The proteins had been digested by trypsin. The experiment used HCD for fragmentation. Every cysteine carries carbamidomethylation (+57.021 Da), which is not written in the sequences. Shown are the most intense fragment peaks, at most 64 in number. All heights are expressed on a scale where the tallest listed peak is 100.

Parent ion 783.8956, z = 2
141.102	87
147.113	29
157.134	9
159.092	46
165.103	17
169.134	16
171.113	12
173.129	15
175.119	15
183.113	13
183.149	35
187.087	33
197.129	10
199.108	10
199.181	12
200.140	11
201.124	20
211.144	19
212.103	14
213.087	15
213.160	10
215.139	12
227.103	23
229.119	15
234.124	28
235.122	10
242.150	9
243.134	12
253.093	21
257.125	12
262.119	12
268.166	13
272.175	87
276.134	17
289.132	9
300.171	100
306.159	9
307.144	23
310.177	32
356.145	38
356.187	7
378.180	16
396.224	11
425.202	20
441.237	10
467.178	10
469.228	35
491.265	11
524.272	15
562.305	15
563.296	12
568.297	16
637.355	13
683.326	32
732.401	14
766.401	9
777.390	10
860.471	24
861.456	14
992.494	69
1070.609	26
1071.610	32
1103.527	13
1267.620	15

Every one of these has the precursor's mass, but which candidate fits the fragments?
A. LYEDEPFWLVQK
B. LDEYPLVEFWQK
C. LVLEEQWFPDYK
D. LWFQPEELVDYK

It's D: LWFQPEELVDYK. How many b and y ions match? 1 for A, 2 for B, 4 for C and 9 for D.

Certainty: 99%
Assigned peaks: 147.11 y1, 159.09 W immonium, 272.18 a2, 300.17 b2, 310.18 y2, 356.15 int(PEE), 425.20 y3, 469.23 int(PEEL), 524.27 y4, 568.30 int(PEELV), 637.36 y5, 683.33 int(PEELVD), 766.40 y6, 992.49 y8, 1103.53 y9-NH3, 1267.62 y10